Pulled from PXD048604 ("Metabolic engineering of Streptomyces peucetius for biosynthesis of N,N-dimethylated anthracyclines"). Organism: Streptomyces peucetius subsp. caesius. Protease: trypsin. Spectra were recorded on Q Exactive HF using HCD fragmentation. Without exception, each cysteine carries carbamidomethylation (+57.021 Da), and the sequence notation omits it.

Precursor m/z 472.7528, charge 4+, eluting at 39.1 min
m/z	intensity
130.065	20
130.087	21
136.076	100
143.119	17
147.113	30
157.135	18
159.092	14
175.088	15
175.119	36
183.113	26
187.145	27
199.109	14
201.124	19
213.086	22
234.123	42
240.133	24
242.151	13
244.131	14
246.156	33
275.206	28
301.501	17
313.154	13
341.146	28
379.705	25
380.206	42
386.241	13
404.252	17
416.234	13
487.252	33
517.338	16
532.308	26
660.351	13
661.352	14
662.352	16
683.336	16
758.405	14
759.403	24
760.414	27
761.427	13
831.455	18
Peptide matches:
1) NFLKDNPDLANEIEKK - highly likely, 90%
Modified residues: none
Formula: C83H134N22O28
Calculated monoisotopic mass: 1886.9738 Da
Precursor error: +4.4 ppm
Intensity explained: 24%
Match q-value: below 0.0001
Protein's organism: Streptomyces peucetius
Neutral mass: 1886.982 Da
Ion assignments:
mz,ion
234.123,a2
147.113,y1
275.206,y2
760.414,y6
130.087,y1-NH3
831.455,y7
404.252,y3
517.338,y4
386.241,y3-H2O
416.234,y7++